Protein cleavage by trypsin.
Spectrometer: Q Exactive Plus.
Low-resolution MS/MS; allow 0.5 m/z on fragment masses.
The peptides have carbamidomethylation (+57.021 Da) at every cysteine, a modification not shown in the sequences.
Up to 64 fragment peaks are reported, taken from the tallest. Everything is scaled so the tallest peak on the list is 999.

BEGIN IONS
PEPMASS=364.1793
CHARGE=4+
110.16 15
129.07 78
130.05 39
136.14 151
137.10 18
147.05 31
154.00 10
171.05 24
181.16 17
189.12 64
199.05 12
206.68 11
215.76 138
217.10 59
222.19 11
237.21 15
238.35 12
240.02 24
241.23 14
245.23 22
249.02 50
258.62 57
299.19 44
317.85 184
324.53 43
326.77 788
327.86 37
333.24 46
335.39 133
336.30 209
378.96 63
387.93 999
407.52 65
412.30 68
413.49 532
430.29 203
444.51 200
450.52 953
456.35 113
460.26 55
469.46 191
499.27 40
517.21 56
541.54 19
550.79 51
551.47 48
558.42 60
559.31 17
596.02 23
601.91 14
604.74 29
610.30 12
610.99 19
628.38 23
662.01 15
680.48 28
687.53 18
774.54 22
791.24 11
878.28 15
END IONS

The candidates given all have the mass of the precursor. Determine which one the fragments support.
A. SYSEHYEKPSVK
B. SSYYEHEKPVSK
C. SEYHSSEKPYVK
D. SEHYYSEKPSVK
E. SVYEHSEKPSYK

Choose D, SEHYYSEKPSVK. How many b and y ions does each candidate match? 9 for A, 10 for B, 9 for C, 17 for D and 3 for E.

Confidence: almost certain, 99%
Annotation:
387.93 y7²⁺
450.52 y11-H2O³⁺
413.49 y10³⁺
430.29 y4
469.46 y8²⁺
136.14 Y immonium
215.76 y4²⁺
335.39 y6-H2O²⁺
456.35 y11³⁺
129.07 y1-H2O
412.30 y4-H2O
189.12 a2
558.42 y5
217.10 b2
517.21 b4
550.79 y9²⁺
333.24 y3
499.27 b4-H2O
147.05 y1
604.74 b10²⁺
680.48 b5
774.54 y7
559.31 y5 isotope